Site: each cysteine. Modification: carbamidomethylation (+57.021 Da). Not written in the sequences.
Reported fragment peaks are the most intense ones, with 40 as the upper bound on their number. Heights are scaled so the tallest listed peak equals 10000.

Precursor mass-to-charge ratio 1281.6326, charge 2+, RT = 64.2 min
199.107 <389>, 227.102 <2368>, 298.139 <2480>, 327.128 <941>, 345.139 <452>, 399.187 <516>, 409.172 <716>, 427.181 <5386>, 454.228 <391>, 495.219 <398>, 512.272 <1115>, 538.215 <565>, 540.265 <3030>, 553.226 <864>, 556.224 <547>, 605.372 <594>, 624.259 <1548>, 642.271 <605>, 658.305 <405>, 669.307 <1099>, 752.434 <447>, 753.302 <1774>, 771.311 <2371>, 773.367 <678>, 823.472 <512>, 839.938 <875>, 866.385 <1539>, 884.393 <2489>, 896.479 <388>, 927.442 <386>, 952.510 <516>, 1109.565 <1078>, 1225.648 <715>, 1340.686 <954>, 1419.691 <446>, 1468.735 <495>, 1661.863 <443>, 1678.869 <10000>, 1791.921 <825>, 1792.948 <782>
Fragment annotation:
605.372,y(5)
752.434,y(6) +F
823.472,y(7) +A
952.510,y(8) +E
1225.648,y(11) +TTA
1340.686,y(12) +D
1468.735,y(13) +Q
1678.869,y(15) +PL
839.938,y(15)++
896.479,y(16)++ +I
1109.565,y(20)++
345.139,b(3) +ESQ
642.271,b(6) +PEA
771.311,b(7) +E
884.393,b(8) +I
327.128,b(3)-H2O
553.226,b(5)-H2O
624.259,b(6)-H2O
753.302,b(7)-H2O
866.385,b(8)-H2O
199.107,int(PE-CO)
227.102,int(PE)
298.139,int(PEA)
427.181,int(PEAE)
454.228,int(PLQD)
540.265,int(PEAEI)
Best match: ESQPEAEIPLQDTTAEAFTMLLK
Certainty: 99%
Modifications: none | Calculated mass: 2561.2571 Da | Precursor mass error: -2.5 ppm | Intensity explained: 83% | Cleavages seen: 11 of 22 | Protein's organism: Homo sapiens | Neutral mass: 2561.251 Da | Stretches of unproven order: E1-Q3, P4-A6, P9-L10, T13-A15, T19-K23

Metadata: The material is from Homo sapiens. Enzyme: trypsin. The fragmentation method was HCD.